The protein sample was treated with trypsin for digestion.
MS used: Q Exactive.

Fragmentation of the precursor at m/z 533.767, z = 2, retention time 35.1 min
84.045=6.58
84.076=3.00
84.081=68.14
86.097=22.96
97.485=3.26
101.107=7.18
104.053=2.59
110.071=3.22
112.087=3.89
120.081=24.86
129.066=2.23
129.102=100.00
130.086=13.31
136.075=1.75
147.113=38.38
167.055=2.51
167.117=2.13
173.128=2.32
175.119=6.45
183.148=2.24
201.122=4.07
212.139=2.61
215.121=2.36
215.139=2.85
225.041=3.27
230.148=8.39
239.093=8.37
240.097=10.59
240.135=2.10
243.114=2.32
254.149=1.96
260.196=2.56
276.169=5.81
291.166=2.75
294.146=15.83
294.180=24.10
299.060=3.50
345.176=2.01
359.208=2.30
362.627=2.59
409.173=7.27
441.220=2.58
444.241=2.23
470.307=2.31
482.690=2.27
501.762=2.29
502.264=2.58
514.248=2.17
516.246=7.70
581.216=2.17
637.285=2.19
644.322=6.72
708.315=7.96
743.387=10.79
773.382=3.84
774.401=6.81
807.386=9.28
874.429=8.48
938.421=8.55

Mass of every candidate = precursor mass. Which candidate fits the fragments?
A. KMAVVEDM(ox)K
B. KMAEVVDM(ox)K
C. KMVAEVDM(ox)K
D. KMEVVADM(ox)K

Option C.

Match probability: 99%
Interpreted peaks:
| m/z | ion |
|---|---|
| 129.10 | y1-H2O |
| 84.08 | imm K-NH3 |
| 147.11 | y1 |
| 294.15 | y2 |
| 130.09 | y1-NH3 |
| 743.39 | y7-CH4SO |
| 807.39 | y7 |
| 938.42 | y8 |
| 874.43 | y8-CH4SO |
| 230.15 | y2-CH4SO |
| 708.32 | y6 |
| 409.17 | y3 |
| 101.11 | a1 |
| 644.32 | y6-CH4SO |
| 84.05 | imm E-H2O |
| 773.38 | b7 |
| 104.05 | imm M |
| 502.26 | precursor-CH4SO^2+i |
| 243.11 | b2-NH3 |
| 359.21 | b3 |
| 501.76 | precursor-CH4SO^2 |
| 444.24 | y4-CH4SO |
| 637.29 | y5 |
| 345.18 | y3-CH4SO |